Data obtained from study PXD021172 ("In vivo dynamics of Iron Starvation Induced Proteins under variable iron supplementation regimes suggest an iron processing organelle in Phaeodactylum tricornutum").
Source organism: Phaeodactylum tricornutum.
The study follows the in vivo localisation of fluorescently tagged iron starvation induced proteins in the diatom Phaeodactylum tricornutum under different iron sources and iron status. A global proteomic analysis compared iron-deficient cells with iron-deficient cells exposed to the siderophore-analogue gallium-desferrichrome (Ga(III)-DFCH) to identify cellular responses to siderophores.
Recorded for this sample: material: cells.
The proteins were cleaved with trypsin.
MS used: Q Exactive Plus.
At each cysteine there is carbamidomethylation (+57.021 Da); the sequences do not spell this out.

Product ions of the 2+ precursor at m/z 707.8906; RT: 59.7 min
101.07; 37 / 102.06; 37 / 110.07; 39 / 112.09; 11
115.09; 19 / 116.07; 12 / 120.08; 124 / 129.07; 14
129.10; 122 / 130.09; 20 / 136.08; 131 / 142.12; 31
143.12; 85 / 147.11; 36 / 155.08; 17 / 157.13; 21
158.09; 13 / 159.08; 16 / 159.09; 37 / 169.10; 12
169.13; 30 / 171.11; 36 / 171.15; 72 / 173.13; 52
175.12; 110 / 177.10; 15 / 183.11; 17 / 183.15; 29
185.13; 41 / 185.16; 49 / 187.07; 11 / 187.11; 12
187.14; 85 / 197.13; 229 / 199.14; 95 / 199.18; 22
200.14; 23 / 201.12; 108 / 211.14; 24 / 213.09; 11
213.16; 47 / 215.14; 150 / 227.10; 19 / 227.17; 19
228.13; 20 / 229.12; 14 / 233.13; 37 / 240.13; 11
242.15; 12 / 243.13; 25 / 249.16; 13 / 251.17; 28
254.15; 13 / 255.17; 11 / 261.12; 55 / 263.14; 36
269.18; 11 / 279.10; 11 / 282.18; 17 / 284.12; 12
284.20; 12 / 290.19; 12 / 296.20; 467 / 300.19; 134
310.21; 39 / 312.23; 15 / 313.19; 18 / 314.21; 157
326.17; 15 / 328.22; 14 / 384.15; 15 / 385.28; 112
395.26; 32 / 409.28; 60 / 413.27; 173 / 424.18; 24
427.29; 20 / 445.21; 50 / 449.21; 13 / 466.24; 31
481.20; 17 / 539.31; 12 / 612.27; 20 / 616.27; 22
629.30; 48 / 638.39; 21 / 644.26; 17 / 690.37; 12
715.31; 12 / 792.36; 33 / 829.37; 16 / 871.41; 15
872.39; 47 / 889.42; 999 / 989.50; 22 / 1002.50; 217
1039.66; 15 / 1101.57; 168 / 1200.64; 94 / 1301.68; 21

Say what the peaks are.
y1 +R: 175.12
y4 +GYA: 466.24
y5 +Y: 629.30
y6 +Y: 792.36
y7 +P: 889.42
y7 2+: 445.21
y8 +I: 1002.50
y9 +V: 1101.57
y10 +V: 1200.64
y11 +T: 1301.68
b2 +IT: 215.14
b3 +V: 314.21
b4 +V: 413.27
y1-NH3: 158.09
y4-NH3: 449.21
y5-NH3: 612.27
y7-NH3: 872.39
b2-H2O: 197.13
b3-H2O: 296.20
b4-H2O: 395.26
a2: 187.14
a4: 385.28
int VV-CO: 171.15
int TV-CO: 173.13
int TV-H2O: 183.11
int IP-CO: 183.15
int VI-CO: 185.16
int VV: 199.14
int TV: 201.12
int IP: 211.14
int VI: 213.16
int PY-CO: 233.13
int PY: 261.12
int TVV-H2O: 282.18
int TVV: 300.19
int VIP: 310.21
int VVI: 312.23
int VVIP: 409.28
int PYY: 424.18
int PYYG: 481.20
R-NH3 immonium: 112.09
Y immonium: 136.08

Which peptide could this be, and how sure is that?
  ITVVIPYYGYAR: 99%

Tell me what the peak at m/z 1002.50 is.
m/z 1002.50 = y8; the last 8 residues (IPYYGYAR), charge 1+.

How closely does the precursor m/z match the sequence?
Theoretical m/z = 707.8901, thus error = +0.7 ppm.